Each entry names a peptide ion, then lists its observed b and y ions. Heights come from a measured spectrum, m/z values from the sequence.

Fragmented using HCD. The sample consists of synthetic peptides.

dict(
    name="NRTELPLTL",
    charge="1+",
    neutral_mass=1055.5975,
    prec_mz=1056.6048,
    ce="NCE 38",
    peak_list=[(233.150, 21, "y2+"), (271.151, 32, "b2+"), (346.234, 5, "y3+"), (372.199, 6, "b3+"), (443.286, 29, "y4+"), (501.242, 100, "b4+"), (556.370, 7, "y5+"), (614.326, 29, "b5+"), (711.378, 5, "b6+"), (824.462, 7, "b7+"), (925.510, 14, "b8+")]
)

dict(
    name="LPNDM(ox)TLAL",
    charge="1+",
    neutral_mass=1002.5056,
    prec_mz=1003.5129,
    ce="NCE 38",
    peak_list=[(203.139, 13, "y2+"), (211.144, 41, "b2+"), (325.187, 21, "b3+"), (440.214, 100, "b4+"), (587.249, 34, "b5+"), (688.297, 25, "b6+")]
)

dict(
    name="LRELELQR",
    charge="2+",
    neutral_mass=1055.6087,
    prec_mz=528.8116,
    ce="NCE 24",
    peak_list=[(175.119, 94, "y1+"), (270.192, 27, "b2+"), (399.235, 17, "b3+"), (416.262, 84, "y3+"), (641.362, 100, "b5+"), (658.388, 31, "y5+"), (754.446, 43, "b6+"), (787.431, 72, "y6+"), (882.504, 80, "b7+")]
)

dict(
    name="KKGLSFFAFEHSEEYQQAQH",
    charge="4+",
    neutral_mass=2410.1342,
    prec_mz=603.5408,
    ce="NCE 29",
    peak_list=[(129.102, 28, "b2++"), (156.077, 100, "y1+"), (257.197, 3, "b2+"), (284.135, 7, "y2+"), (331.205, 4, "b6++"), (355.172, 20, "y3+"), (404.739, 7, "b7++"), (427.303, 4, "b4+"), (440.258, 3, "b8++"), (483.231, 20, "y4+"), (514.335, 6, "b5+"), (611.290, 7, "y5+"), (628.768, 7, "y10++"), (661.403, 20, "b6+"), (690.359, 4, "b12++"), (754.880, 9, "b13++"), (766.824, 14, "y12++"), (774.353, 5, "y6+"), (802.342, 24, "y13++"), (808.472, 6, "b7+"), (819.402, 63, "b14++"), (875.876, 12, "y14++"), (900.933, 24, "b15++"), (903.396, 4, "y7+"), (964.963, 6, "b16++"), (1032.438, 3, "y8+")]
)

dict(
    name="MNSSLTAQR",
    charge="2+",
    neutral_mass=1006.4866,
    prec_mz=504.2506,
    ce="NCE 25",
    peak_list=[(175.119, 11, "y1+"), (246.091, 55, "b2+"), (294.677, 1, "y5++"), (303.178, 7, "y2+"), (333.123, 20, "b3+"), (338.193, 1, "y6++"), (374.215, 23, "y3+"), (381.709, 2, "y7++"), (420.155, 5, "b4+"), (438.730, 11, "y8++"), (475.262, 68, "y4+"), (533.239, 1, "b5+"), (588.346, 52, "y5+"), (634.286, 1, "b6+"), (675.378, 43, "y6+"), (762.410, 100, "y7+"), (833.382, 1, "b8+"), (876.453, 39, "y8+")]
)

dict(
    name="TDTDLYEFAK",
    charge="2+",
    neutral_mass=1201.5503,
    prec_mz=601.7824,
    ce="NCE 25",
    peak_list=[(147.113, 8, "y1+"), (217.082, 99, "b2+"), (218.150, 9, "y2+"), (318.130, 12, "b3+"), (365.218, 16, "y3+"), (385.708, 1, "y6++"), (433.157, 17, "b4+"), (443.221, 1, "y7++"), (493.745, 9, "y8++"), (494.261, 20, "y4+"), (546.241, 10, "b5+"), (551.259, 1, "y9++"), (657.324, 60, "y5+"), (709.304, 2, "b6+"), (770.408, 40, "y6+"), (838.346, 2, "b7+"), (885.435, 45, "y7+"), (985.415, 1, "b8+"), (986.483, 100, "y8+"), (1056.452, 1, "b9+"), (1101.510, 15, "y9+")]
)

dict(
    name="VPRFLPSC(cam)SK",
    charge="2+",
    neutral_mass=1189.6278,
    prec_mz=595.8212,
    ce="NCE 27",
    peak_list=[(147.113, 45, "y1+"), (197.128, 4, "b2+"), (234.145, 59, "y2+"), (353.230, 10, "b3+"), (355.721, 3, "b6++"), (394.175, 26, "y3+"), (399.237, 3, "b7++"), (479.252, 9, "b8++"), (481.208, 10, "y4+"), (497.761, 14, "y8++"), (500.298, 5, "b4+"), (522.768, 9, "b9++"), (546.287, 57, "y9++"), (578.260, 88, "y5+"), (613.382, 100, "b5+"), (691.344, 5, "y6+"), (710.435, 5, "b6+"), (797.467, 22, "b7+"), (838.413, 10, "y7+"), (957.497, 39, "b8+"), (994.514, 3, "y8+"), (1044.530, 36, "b9+"), (1091.567, 5, "y9+")]
)

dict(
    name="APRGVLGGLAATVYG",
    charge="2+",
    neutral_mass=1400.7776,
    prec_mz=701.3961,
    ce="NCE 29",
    peak_list=[(239.103, 79, "y2+"), (326.200, 1, "b7++"), (338.171, 9, "y3+"), (354.711, 4, "b8++"), (411.253, 59, "b9++"), (439.219, 2, "y4+"), (446.772, 100, "b10++"), (481.288, 8, "b5+"), (482.290, 47, "b11++"), (532.814, 49, "b12++"), (582.348, 8, "b13++"), (594.372, 13, "b6+"), (651.394, 5, "b7+"), (663.880, 7, "b14++"), (708.415, 15, "b8+"), (821.499, 40, "b9+"), (892.536, 27, "b10+"), (963.573, 31, "b11+"), (1020.572, 6, "y11+"), (1064.621, 29, "b12+"), (1163.690, 50, "b13+")]
)

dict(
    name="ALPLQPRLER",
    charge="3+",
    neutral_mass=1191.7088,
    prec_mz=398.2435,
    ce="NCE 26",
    peak_list=[(175.119, 3, "y1+"), (185.128, 5, "b2+"), (304.162, 1, "y2+"), (335.703, 3, "y5++"), (399.733, 8, "y6++"), (417.246, 1, "y3+"), (456.275, 16, "y7++"), (504.801, 100, "y8++"), (561.343, 1, "y9++"), (573.347, 1, "y4+"), (670.399, 1, "y5+"), (798.458, 1, "y6+")]
)

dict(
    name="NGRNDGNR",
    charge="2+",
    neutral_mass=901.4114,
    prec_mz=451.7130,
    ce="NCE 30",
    peak_list=[(172.072, 4, "b2+"), (175.119, 61, "y1+"), (231.109, 4, "y4++"), (328.173, 14, "b3+"), (346.183, 100, "y3+"), (366.181, 5, "y6++"), (442.216, 3, "b4+"), (461.210, 9, "y4+"), (557.243, 96, "b5+"), (575.253, 35, "y5+"), (614.264, 5, "b6+")]
)

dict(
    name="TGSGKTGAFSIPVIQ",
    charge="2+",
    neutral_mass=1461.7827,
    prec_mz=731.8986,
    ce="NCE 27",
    peak_list=[(147.076, 36, "y1+"), (159.076, 1, "b2+"), (260.160, 56, "y2+"), (303.130, 1, "b4+"), (359.229, 2, "y3+"), (431.225, 3, "b5+"), (447.719, 2, "b10++"), (456.282, 100, "y4+"), (504.261, 4, "b11++"), (532.273, 3, "b6+"), (552.788, 10, "b12++"), (569.366, 3, "y5+"), (589.294, 2, "b7+"), (602.322, 9, "b13++"), (656.398, 1, "y6+"), (658.864, 3, "b14++"), (660.331, 5, "b8+"), (803.466, 1, "y7+"), (807.400, 9, "b9+"), (894.432, 9, "b10+"), (1007.516, 69, "b11+"), (1104.568, 2, "b12+"), (1203.637, 25, "b13+"), (1217.689, 1, "y12+"), (1316.721, 12, "b14+")]
)

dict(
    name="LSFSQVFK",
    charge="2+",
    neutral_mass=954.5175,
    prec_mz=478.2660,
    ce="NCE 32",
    peak_list=[(147.113, 13, "y1+"), (201.123, 31, "b2+"), (294.181, 32, "y2+"), (378.208, 4, "y6++"), (393.250, 18, "y3+"), (521.308, 9, "y4+"), (563.282, 1, "b5+"), (608.340, 45, "y5+"), (662.351, 1, "b6+"), (755.409, 79, "y6+"), (842.441, 100, "y7+")]
)